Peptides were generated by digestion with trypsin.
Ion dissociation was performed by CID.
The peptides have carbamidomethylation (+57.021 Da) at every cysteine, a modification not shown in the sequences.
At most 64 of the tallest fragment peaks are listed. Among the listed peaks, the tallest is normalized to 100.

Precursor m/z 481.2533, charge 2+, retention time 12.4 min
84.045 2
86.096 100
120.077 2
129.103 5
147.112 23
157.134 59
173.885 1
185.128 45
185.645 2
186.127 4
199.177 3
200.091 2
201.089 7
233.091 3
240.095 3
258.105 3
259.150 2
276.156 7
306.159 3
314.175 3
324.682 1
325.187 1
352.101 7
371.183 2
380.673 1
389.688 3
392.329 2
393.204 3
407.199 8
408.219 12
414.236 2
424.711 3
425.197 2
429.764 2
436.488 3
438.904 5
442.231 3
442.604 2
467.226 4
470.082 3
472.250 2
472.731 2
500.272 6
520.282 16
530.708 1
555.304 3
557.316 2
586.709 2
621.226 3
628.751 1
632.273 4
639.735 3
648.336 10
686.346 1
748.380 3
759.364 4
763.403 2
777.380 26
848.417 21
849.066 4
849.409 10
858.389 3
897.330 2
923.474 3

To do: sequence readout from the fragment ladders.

The neutral mass of the precursor (m/z 481.2533, 2+) is 960.492 Da.

y series, read from the C-terminus, starting from water plus a proton (19.018):
y1 147.112: +128.094 = K
y2 276.156: +129.044 = E
y3 407.199: +131.043 = M
y4 520.282: +113.083 = L/I
y5 648.336: +128.054 = Q
y6 777.380: +129.044 = E
y7 848.417: +71.037 = A
Whole peptide (MH+) minus the last y ion: 113.08 = L/I

Reading the b ions from the N-terminus, with a proton (1.007) as the start:
b2 185.128: +184.121 = a gap that could be A + L/I
b3 314.175: +129.047 = E
b4 442.231: +128.056 = Q
b5 555.304: +113.073 = L/I
b6 686.346: +131.042 = M
Beyond the last b ion, up to the whole peptide (MH+, less water): 257.14 = a gap that could be E + K, or R + T

Matched to LAEQLMEK, 960.495 Da calc. These steps cannot tell L from I.

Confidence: 99%
Identified fragments: 86.096 immonium L/I, 157.134 a2, 185.128 b2, 777.380 y6, 147.112 y1, 848.417 y7, 520.282 y4, 648.336 y5, 407.199 y3, 276.156 y2, 129.103 y1-H2O, 759.364 y6-H2O, 314.175 b3, 442.231 b4, 424.711 y7++, 555.304 b5, 472.250 precursor-H2O++, 425.197 b4-NH3, 414.236 a4, 84.045 immonium E-H2O, 686.346 b6